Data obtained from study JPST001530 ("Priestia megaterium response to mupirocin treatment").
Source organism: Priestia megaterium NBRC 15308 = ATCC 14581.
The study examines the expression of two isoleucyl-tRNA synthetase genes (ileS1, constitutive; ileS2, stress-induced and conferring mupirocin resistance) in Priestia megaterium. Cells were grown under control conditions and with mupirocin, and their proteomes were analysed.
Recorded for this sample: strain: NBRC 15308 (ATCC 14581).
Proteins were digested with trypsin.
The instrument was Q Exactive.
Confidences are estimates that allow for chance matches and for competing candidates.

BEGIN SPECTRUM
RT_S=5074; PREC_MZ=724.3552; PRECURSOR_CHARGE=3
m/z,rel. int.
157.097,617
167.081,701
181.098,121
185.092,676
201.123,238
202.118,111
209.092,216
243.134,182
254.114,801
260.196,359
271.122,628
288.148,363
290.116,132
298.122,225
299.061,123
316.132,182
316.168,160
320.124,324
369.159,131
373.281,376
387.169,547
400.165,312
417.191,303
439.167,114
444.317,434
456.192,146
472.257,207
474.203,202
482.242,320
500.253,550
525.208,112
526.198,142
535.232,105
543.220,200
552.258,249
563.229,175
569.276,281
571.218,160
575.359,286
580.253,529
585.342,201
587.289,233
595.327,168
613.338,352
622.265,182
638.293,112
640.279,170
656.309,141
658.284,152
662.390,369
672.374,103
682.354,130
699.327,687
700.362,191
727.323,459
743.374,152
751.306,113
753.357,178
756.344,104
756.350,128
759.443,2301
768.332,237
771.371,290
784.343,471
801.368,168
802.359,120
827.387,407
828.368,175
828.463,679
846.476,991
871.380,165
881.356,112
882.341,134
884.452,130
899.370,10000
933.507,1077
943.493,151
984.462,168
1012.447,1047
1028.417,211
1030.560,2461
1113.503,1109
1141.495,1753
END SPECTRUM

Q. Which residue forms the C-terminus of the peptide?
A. Lysine, written K.

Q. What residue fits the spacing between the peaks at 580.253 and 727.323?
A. Gap 147.070: phenylalanine (F), residue mass 147.068.

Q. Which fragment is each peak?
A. 260.196 is y2; 373.281 is y3; 444.317 is y4; 575.359 is y5; 662.390 is y6; 759.443 is y7; 846.476 is y8; 933.507 is y9; 1030.560 is y10; 288.148 is b2; 417.191 is b3; 580.253 is b4; 727.323 is b5; 784.343 is b6; 899.370 is b7; 1012.447 is b8; 1141.495 is b9; 828.463 is y8-H2O; 271.122 is b2-NH3; 400.165 is b3-NH3; 563.229 is b4-NH3; 881.356 is b7-H2O; 882.341 is b7-NH3; 552.258 is a4; 699.327 is a5; 756.350 is a6; 871.380 is a7; 984.462 is a8; 1113.503 is a9; 157.097 is internal-PS-CO; 167.081 is internal-PS-H2O; 185.092 is internal-PS; 243.134 is internal-IE; 290.116 is internal-SMA; 298.122 is internal-PSM-H2O; 316.132 is internal-PSM; 316.168 is internal-MAL; 320.124 is internal-FGD; 387.169 is internal-PSMA; 500.253 is internal-PSMAL; 613.338 is internal-PSMALL

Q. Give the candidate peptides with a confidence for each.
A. MREYFGDIEPSSPSMALLK (confidence 0.99)

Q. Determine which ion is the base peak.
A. For m/z 899.370, the assignment is b7: the first 7 residues (MREYFGD), charge 1+.

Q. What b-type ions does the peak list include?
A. b2, b3, b4, b5, b6, b7, b8 and b9.

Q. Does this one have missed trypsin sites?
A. 1, located after R2.

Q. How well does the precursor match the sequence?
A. Taking 724.3552 as the calculated m/z, the error equals 0.0 ppm.